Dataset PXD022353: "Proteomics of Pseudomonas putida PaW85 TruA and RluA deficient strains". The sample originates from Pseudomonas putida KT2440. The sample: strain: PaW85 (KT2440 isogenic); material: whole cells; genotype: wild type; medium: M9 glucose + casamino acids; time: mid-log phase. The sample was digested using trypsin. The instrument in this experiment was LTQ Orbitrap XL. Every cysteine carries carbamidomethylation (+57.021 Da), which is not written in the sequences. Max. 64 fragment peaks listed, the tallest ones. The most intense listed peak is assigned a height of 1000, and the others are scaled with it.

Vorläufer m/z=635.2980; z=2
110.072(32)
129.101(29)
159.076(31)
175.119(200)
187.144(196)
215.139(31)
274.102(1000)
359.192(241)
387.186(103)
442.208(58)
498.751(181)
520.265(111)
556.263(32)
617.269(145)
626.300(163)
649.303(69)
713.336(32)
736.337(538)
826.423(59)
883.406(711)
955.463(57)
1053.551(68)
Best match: TGDIFSEGCRK, high, 99%
Elemental formula: C52H84N16O19S
Precursor error: -0.4 ppm
Matched intensity: 80%
Protein match: 3-isopropylmalate dehydrogenase (leuB, Q88LE5)
Protein's organism: Pseudomonas putida
Precursor neutral mass: 1268.581 Da
Interpreted peaks:
110.072(32) <n/a>
129.101(29) <y1-H2O>
159.076(31) <b2>
175.119(200) <n/a>
187.144(196) <n/a>
215.139(31) <n/a>
274.102(1000) <b3>
359.192(241) <a4>
387.186(103) <b4>
442.208(58) <y7²⁺>
498.751(181) <y8²⁺>
520.265(111) <y4>
556.263(32) <y9²⁺>
617.269(145) <n/a>
626.300(163) <p-H2O²⁺>
649.303(69) <y5>
713.336(32) <n/a>
736.337(538) <y6>
826.423(59) <n/a>
883.406(711) <y7>
955.463(57) <n/a>
1053.551(68) <n/a>